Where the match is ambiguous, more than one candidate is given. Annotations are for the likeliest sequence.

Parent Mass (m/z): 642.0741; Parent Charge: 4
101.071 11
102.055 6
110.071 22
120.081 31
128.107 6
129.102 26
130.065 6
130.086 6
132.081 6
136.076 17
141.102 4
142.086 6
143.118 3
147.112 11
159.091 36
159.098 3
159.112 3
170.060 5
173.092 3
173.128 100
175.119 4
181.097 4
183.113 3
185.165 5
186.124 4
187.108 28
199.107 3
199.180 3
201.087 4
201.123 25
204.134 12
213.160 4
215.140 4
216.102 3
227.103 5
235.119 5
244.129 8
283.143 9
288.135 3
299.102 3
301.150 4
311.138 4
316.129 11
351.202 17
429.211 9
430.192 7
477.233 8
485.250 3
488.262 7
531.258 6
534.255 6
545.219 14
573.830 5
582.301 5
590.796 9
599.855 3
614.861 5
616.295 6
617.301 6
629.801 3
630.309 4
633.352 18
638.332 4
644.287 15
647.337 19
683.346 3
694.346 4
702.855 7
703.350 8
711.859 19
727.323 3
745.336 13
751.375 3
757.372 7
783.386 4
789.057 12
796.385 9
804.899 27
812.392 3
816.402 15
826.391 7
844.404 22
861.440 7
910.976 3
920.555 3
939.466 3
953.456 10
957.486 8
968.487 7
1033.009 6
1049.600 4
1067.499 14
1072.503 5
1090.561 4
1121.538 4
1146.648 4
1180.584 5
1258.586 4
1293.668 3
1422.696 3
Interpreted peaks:
y1: 147.112
y2: 204.134
y3: 351.202
y4: 488.262
y5: 617.301
y7: 816.402
y8: 953.456
y8^2: 477.233
y9: 1067.499
y9^2: 534.255
y10: 1180.584
y10^2: 590.796
y11: 1293.668
y11^2: 647.337
y12^2: 711.859
y13^2: 804.899
y14^2: 861.440
y16^2: 968.487
y17^2: 1033.009
y20^3: 789.057
b2: 201.123
b6: 630.309
b7: 745.336
b8: 844.404
b9: 957.486
y1-H2O: 129.102
y1-NH3: 130.086
y2-H2O: 186.124
y2-NH3: 187.108
y11-H2O^2: 638.332
y12-H2O^2: 702.855
y12-NH3^2: 703.350
y13-NH3^2: 796.385
b2-H2O: 183.113
b7-H2O: 727.323
b8-H2O: 826.391
a2: 173.128
internal VI-CO: 185.165
internal VI: 213.160
internal GK[+58.0055]: 244.129
internal WE-CO: 288.135
internal GGK[+58.0055]: 301.150
internal WE: 316.129
internal IWE: 429.211
internal GGK[+58.0055]E: 430.192
Q immonium: 101.071
E immonium: 102.055
H immonium: 110.071
F immonium: 120.081
W immonium: 159.091
Match: TVGGK[+58.0055]EDVIWELLNHAQEHFGK (confidence 70%); or another sequence or form (confidence 30%)
Precursor neutral mass: 2564.267 Da

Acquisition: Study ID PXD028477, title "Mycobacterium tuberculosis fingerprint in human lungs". The study's record names Homo sapiens and Mycobacterium tuberculosis H37Rv. The sample: material: exhaled breath condensate; extract: total protein, trypsin digest. Proteolytic enzyme: trypsin. Source instrument: Q Exactive HF-X.